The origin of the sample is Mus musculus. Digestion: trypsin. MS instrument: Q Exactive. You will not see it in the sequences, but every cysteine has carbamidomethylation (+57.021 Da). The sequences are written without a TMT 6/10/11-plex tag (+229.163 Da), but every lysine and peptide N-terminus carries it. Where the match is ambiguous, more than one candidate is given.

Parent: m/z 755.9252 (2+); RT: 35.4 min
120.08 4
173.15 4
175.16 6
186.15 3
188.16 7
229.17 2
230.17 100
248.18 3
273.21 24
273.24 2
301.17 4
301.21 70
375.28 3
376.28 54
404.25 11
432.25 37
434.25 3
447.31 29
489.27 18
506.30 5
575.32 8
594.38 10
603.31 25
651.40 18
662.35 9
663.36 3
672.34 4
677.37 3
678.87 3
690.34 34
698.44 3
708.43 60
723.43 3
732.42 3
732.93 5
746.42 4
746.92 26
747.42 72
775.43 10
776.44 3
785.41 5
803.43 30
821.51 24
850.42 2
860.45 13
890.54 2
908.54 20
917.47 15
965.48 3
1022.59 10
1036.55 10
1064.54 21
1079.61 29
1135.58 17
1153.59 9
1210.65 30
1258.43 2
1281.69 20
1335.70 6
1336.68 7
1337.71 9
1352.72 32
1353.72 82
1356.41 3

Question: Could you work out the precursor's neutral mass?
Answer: 1509.836 Da, found by subtracting 1.00728 from the m/z and multiplying the difference by 2.

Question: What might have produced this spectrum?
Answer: AMGNSLGGFAK
Reliability: 0.99

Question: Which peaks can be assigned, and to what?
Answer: y1 (376.28), y2 (447.31), y3 (594.38), y4 (651.40), y5 (708.43), y6 (821.51), y7 (908.54), y8 (1022.59), y9 (1079.61), y10 (1210.65), b1 (301.21), b2 (432.25), b3 (489.27), b4 (603.31), b5 (690.34), b6 (803.43), b7 (860.45), b8 (917.47), b9 (1064.54), b10 (1135.58), y7-H2O (890.54), b5-H2O (672.34), b6-H2O (785.41), a1 (273.21), a2 (404.25), a4 (575.32), a5 (662.35), a9 (1036.55), prec-H2O^2 (746.92), prec-NH3^2 (747.42), immonium F (120.08), tag ion (230.17)

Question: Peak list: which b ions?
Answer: b1, b2, b3, b4, b5, b6, b7, b8, b9 and b10.